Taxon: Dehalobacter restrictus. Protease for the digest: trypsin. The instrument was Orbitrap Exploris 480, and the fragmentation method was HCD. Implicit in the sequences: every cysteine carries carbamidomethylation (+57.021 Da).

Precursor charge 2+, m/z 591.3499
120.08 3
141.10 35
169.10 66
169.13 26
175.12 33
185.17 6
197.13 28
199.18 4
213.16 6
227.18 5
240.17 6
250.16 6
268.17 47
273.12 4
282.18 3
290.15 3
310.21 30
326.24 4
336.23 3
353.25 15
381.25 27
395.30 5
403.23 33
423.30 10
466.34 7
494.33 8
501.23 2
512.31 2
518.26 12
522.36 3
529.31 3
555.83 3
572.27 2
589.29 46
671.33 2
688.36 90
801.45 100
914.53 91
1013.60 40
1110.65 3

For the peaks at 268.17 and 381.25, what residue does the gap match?
A residue mass of 113.08, that of leucine or isoleucine (L/I), matches the observed gap of 113.08.

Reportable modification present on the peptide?
No, none to report.

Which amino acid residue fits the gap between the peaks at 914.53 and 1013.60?
For a gap of 99.07, the match is valine (V), with residue mass 99.07.

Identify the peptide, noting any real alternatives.
APVLLVADIDR
Confidence: high, 99%
Also possible: -

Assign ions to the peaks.
175.12 -> y1; 290.15 -> y2; 403.23 -> y3; 518.26 -> y4; 589.29 -> y5; 688.36 -> y6; 801.45 -> y7; 914.53 -> y8; 1013.60 -> y9; 1110.65 -> y10; 555.83 -> y10(2+); 169.10 -> b2; 268.17 -> b3; 381.25 -> b4; 494.33 -> b5; 273.12 -> y2-NH3; 501.23 -> y4-NH3; 572.27 -> y5-NH3; 671.33 -> y6-NH3; 250.16 -> b3-H2O; 141.10 -> a2; 240.17 -> a3; 353.25 -> a4; 466.34 -> a5; 169.13 -> int(PV-CO); 185.17 -> int(VL-CO); 197.13 -> int(PV); 199.18 -> int(LL-CO); 213.16 -> int(VL); 227.18 -> int(LL); 310.21 -> int(PVL); 326.24 -> int(VLL); 423.30 -> int(PVLL); 522.36 -> int(PVLLV)

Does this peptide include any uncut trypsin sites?
Missed cleavages: none.

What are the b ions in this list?
b2, b3, b4 and b5.

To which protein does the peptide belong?
Cobyric acid synthase (cobQ, A0A857DH41), residues 158 to 168.

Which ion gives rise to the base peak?
For m/z 801.45, the assignment is y7: the last 7 residues (LVADIDR), charge 1+.